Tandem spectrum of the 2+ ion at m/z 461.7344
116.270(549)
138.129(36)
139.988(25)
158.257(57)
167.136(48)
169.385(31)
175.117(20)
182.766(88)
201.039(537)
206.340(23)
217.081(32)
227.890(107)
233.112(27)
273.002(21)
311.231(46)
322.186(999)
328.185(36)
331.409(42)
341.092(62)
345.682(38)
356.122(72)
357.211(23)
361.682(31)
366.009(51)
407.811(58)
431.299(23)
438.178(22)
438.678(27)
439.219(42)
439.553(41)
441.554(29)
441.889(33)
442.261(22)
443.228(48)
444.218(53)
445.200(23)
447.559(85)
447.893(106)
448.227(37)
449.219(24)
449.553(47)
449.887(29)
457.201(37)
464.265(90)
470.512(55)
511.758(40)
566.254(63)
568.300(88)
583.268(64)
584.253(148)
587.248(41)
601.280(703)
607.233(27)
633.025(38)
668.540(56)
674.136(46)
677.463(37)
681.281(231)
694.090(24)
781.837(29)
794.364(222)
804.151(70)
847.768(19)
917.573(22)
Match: KIDEDFR
Match confidence: strong, 95%
Modified residues: none
Theoretical neutral mass: 921.4556 Da
Backbone bonds with an ion: 5 of 6
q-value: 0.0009
Measured neutral mass: 921.454 Da
Stretches of unproven order: E4-D5
Peak assignments: 322.186 is y2, 601.280 is b5, 681.281 is y5, 794.364 is y6, 584.253 is b5-NH3, 583.268 is b5-H2O, 566.254 is y4, 357.211 is b3, 175.117 is y1

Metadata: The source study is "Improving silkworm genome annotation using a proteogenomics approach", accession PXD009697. This sample is of Bombyx mori origin. For digestion, trypsin was used. Mass spectrometer used: LTQ Orbitrap.